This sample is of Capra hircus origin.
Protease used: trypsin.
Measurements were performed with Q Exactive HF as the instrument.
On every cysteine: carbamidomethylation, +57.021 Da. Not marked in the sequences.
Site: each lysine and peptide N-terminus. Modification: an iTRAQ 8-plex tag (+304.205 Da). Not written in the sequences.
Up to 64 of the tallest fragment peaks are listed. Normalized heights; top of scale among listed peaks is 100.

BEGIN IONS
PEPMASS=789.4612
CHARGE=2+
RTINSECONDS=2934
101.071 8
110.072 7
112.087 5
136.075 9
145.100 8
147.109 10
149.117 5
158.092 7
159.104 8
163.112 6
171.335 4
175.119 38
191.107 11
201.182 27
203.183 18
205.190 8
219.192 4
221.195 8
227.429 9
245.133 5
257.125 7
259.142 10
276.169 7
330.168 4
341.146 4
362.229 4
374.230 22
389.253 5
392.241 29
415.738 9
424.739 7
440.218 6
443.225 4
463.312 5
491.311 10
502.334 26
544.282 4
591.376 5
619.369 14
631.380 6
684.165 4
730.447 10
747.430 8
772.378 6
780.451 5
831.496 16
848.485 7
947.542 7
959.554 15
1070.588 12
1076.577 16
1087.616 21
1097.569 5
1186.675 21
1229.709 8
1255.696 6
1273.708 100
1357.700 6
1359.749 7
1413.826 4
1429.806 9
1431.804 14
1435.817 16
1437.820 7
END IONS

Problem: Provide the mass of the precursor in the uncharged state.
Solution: 1576.908 Da = 2 × (m/z − 1.00728).

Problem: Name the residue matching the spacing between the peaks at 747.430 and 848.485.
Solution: The spacing comes out at 101.055. That corresponds to threonine (T), residue mass 101.048.

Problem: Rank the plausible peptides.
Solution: SVQQTVELLTR
Confidence: 99%

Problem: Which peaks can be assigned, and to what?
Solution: Q immonium = 101.071, R-NH3 immonium = 112.087, y1-NH3 = 158.092, y1 = 175.119, int QQ = 257.125, y2-NH3 = 259.142, y2 = 276.169, int TVE = 330.168, y3 = 389.253, b1 = 392.241, a2 = 463.312, b2 = 491.311, y4 = 502.334, a3 = 591.376, b3 = 619.369, y5 = 631.380, y6 = 730.447, b4 = 747.430, parent-H2O++ = 780.451, y7 = 831.496, b5 = 848.485, b6 = 947.542, y8 = 959.554, y9-NH3 = 1070.588, b7 = 1076.577, y9 = 1087.616, y10 = 1186.675